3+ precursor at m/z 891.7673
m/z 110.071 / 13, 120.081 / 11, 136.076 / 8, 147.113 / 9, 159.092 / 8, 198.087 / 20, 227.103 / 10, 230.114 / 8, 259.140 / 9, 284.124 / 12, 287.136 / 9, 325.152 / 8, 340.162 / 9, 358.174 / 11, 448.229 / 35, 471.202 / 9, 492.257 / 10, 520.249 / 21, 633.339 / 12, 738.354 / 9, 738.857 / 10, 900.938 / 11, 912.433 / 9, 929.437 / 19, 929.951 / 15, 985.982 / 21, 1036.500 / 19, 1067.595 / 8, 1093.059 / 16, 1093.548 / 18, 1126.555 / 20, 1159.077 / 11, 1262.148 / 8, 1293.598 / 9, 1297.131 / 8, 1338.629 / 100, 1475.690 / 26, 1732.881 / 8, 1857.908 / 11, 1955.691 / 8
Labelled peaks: 448.229: y(3) +WSR, 912.433: y(7), 1126.555: y(9) +TI, 1338.629: y(11) +PD, 1475.690: y(12) +H, 738.354: y(12)++, 900.938: y(15)++ +PEV, 1857.908: y(16) +G, 929.437: y(16)++, 985.982: y(17)++ +L, 1036.500: y(18)++ +T, 1093.059: y(19)++ +L, 287.136: b(4), 358.174: b(5) +A, 198.087: b(3)-H2O, 340.162: b(5)-H2O, 471.202: b(6)-H2O, 259.140: a(4), 227.103: internal PE, 230.114: internal TGA, 284.124: internal GPE, 110.071: imm H, 136.076: imm Y, 159.092: imm W, 738.857: y(12)++ M+1
Shortlist:
- GTGAAMLTLGPEVHPDTIYSVDWSR - 99%
Formula: C118H181N31O38S; Monoisotopic mass: 2672.2905 Da; Intensity explained: 73%; Bond coverage: 12 of 24; Species: Homo sapiens; Measured neutral mass: 2672.280 Da; Residues the ladder does not order: G1-A4, P11-V13, P15-D16, T17-I18, Y19-D22, W23-R25

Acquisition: Taxonomy: Homo sapiens. Conditions of this sample: clinical group: histologically normal; time: adult; material: CD8+ T cells; extract: SDS-PAGE gel protein fractionation; method: gel fractionation, LTQ Orbitrap Elite; fraction: 17. These are HCD spectra.